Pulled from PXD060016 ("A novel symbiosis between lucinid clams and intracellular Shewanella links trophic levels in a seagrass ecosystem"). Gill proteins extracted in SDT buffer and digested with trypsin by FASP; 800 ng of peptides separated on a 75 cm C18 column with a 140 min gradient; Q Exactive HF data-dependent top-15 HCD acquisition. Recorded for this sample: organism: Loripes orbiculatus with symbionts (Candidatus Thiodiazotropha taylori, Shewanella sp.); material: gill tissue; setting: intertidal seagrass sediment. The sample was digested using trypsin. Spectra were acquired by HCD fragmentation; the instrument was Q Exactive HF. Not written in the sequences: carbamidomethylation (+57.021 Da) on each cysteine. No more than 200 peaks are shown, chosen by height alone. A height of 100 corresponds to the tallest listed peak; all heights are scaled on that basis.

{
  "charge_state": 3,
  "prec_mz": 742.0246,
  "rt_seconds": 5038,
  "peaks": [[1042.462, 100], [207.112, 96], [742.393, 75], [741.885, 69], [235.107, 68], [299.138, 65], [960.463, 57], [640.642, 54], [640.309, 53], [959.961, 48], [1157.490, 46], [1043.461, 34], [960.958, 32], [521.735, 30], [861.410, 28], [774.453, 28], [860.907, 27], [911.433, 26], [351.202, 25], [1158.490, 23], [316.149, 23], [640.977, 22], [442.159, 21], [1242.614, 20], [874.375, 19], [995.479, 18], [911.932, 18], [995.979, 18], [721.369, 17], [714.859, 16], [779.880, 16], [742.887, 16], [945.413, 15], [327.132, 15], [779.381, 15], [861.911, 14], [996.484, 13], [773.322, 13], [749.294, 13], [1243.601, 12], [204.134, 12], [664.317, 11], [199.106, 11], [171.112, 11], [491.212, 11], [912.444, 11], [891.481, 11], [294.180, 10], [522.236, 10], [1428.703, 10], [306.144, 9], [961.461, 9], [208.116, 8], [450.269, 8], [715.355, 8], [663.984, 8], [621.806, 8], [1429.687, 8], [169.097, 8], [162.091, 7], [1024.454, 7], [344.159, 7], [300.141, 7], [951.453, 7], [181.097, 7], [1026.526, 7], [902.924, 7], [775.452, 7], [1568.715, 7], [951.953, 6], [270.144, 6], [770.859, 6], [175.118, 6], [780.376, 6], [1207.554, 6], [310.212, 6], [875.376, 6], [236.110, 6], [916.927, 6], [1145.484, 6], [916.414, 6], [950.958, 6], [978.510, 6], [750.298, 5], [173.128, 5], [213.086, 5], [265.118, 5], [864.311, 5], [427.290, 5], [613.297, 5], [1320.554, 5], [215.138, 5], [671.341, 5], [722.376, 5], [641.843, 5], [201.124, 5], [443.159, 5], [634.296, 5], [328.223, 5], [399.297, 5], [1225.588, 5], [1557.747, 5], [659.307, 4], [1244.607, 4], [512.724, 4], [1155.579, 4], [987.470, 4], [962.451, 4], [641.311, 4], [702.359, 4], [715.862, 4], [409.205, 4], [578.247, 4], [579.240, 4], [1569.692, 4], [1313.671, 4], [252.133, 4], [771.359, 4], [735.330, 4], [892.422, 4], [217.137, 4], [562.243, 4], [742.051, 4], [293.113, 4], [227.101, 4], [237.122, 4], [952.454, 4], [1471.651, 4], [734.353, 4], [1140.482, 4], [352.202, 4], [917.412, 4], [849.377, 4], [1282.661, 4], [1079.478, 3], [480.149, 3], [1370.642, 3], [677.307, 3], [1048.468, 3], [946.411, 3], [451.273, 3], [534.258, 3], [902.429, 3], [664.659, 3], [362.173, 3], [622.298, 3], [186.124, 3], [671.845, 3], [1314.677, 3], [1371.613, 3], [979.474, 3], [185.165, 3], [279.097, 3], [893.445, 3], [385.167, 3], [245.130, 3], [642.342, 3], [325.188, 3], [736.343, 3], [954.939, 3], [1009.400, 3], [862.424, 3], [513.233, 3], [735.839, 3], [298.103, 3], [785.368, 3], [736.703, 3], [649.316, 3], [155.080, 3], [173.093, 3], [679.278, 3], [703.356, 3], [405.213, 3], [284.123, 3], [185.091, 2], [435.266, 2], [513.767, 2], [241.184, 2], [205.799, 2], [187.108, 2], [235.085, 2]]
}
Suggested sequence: SFAPTYESVSEDHPNIVFGK
Assignment confidence: confident, 99%
Chemical formula: C101H146N24O33
Calculated mass: 2223.0484 Da
Bond coverage: 14 of 19
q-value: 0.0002
Protein match: Thioredoxin (trxA, A0A9E4U0I4)
Protein positions: 35-54
Precursor neutral mass: 2223.052 Da
Residues the ladder does not order: S1-F2, D12-H13, P14-I16, G19-K20
Fragment assignments:
207.112 a2
235.107 b2
960.463 y17^2 isotope
640.642 y17^3 isotope
640.309 y17^3
959.961 y17^2
960.958 y17^2 2nd isotope
861.410 y15^2 isotope
774.453 y7
860.907 y15^2
911.433 y16^2
351.202 y3
316.149 int. ESV
640.977 y17^3 2nd isotope
1242.614 y11
995.479 y18^2
911.932 y16^2 isotope
995.979 y18^2 isotope
714.859 y13^2
779.880 y14^2 isotope
779.381 y14^2
861.911 y15^2 2nd isotope
996.484 y18^2 2nd isotope
204.134 y2
664.317 y18^3 isotope
491.212 int. PTYE
1428.703 y13
306.144 b3
961.461 y17^2 3rd isotope
208.116 a2 isotope
450.269 y4
715.355 y13^2 isotope
663.984 y18^3
621.806 y11^2
344.159 int. PTY-18
951.453 y17-18^2 isotope
1026.526 y9
902.924 y16-17^2
775.452 y7 isotope
951.953 y17-18^2 2nd isotope
270.144 int. APT
770.859 y14-17^2
780.376 y14^2 2nd isotope
236.110 b2 isotope
950.958 y17-18^2
613.297 y11-17^2
671.341 y12^2
1225.588 y11-17
1557.747 y14
1155.579 y10
641.311 y17^3 3rd isotope
715.862 y13^2 2nd isotope
578.247 int. PTYES
252.133 int. APT-18
771.359 y14-17^2 isotope
952.454 y17-18^2 3rd isotope
352.202 y3 isotope
677.307 int. PTYESV
451.273 y4 isotope
902.429 y16-18^2
362.173 int. PTY
186.124 y2-18
671.845 y12^2 isotope
325.188 int. PNI
736.343 prec-17^3
513.767 y9^2
187.108 y2-17